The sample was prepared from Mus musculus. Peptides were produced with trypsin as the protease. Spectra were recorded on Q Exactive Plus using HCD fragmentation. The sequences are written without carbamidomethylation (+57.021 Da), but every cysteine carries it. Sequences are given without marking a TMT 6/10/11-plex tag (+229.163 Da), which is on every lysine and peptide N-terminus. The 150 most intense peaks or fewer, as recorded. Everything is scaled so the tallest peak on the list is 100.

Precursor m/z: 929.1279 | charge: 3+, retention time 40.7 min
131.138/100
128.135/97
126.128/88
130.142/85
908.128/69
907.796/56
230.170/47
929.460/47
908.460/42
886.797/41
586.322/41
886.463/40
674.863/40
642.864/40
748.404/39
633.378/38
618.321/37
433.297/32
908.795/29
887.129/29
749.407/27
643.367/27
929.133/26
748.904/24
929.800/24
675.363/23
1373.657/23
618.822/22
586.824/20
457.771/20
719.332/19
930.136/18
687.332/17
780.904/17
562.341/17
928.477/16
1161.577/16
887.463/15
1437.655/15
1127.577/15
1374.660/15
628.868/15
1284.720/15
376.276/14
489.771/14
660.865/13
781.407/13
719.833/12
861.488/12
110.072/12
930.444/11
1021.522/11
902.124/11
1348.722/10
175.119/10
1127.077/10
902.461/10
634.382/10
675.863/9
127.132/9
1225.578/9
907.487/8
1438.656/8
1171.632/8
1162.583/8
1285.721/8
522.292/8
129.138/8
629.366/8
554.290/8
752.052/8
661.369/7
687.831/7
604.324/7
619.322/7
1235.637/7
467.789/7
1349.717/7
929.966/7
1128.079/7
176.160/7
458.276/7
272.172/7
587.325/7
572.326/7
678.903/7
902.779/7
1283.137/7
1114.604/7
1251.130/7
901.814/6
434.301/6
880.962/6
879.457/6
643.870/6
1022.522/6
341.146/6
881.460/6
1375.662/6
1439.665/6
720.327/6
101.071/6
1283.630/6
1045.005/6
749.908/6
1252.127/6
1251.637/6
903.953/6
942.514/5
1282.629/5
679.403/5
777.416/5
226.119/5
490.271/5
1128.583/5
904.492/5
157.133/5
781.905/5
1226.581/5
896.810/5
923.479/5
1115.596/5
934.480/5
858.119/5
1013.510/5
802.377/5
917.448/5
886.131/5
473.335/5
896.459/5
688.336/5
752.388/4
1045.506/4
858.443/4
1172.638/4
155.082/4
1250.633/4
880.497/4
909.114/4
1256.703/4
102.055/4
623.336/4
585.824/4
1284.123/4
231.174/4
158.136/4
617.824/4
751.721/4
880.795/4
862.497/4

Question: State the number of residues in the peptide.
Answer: A total of 18 residues.

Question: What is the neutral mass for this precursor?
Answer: 2784.362 Da, found by subtracting 1.00728 from the m/z and multiplying the difference by 3.

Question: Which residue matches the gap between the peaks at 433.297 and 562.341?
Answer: The gap equals 129.044 and corresponds to glutamate (E), which has a residue mass of 129.043.

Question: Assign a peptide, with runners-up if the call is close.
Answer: M[Oxidation]EKDEQIPDGM[Oxidation]CIDAEGK
Confidence: 0.99

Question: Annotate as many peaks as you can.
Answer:
m/z 376.276: y1 +K
m/z 433.297: y2 +G
m/z 562.341: y3 +E
m/z 633.378: y4 +A
m/z 748.404: y5 +D
m/z 861.488: y6 +I
m/z 1021.522: y7 +C
m/z 1225.578: y9 +GM[Oxidation]
m/z 1437.655: y11 +PD
m/z 719.332: y11 2+
m/z 489.771: b4 2+
m/z 554.290: b5 2+ +E
m/z 1235.637: b6 +Q
m/z 618.321: b6 2+
m/z 1348.722: b7 +I
m/z 674.863: b7 2+
m/z 780.904: b9 2+ +PD
m/z 1161.577: y9-CH4SO
m/z 1373.657: y11-CH4SO
m/z 687.332: y11-CH4SO 2+
m/z 1171.632: b6-CH4SO
m/z 1284.720: b7-CH4SO
m/z 907.796: precursor-CH4SO 3+
m/z 929.133: precursor 3+
m/z 101.071: Imm-Q
m/z 102.055: Imm-E
m/z 230.170: cleaved tag
m/z 126.128: reporter ion
m/z 127.132: reporter ion
m/z 128.135: reporter ion
m/z 129.138: reporter ion
m/z 130.142: reporter ion
m/z 131.138: reporter ion
m/z 231.174: cleaved tag M+1
m/z 434.301: y2 M+1
m/z 490.271: b4 2+ M+1
m/z 618.822: b6 2+ M+1
m/z 619.322: b6 2+ M+2
m/z 634.382: y4 M+1
m/z 675.363: b7 2+ M+1
m/z 675.863: b7 2+ M+2
m/z 687.831: y11-CH4SO 2+ M+1
m/z 688.336: y11-CH4SO 2+ M+2
m/z 719.833: y11 2+ M+1
m/z 749.407: y5 M+1
m/z 781.407: b9 2+ M+1
m/z 781.905: b9 2+ M+2
m/z 862.497: y6 M+1
m/z 908.128: precursor-CH4SO 3+ M+1
m/z 908.460: precursor-CH4SO 3+ M+2
m/z 908.795: precursor-CH4SO 3+ M+3
m/z 929.460: precursor 3+ M+1
m/z 929.800: precursor 3+ M+2
m/z 930.136: precursor 3+ M+3
m/z 1022.522: y7 M+1
m/z 1162.583: y9-CH4SO M+1
m/z 1172.638: b6-CH4SO M+1
m/z 1226.581: y9 M+1
m/z 1285.721: b7-CH4SO M+1
m/z 1349.717: b7 M+1
m/z 1374.660: y11-CH4SO M+1
m/z 1375.662: y11-CH4SO M+2
m/z 1438.656: y11 M+1
m/z 1439.665: y11 M+2

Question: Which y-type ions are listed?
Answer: y1, y2, y3, y4, y5, y6, y7, y9 and y11.

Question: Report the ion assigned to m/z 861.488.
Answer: m/z 861.488: y6, the last 6 residues (IDAEGK), charge 1+.

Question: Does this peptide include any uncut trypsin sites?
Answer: 1, located after K3.

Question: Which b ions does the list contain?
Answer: b4, b5, b6, b7 and b9.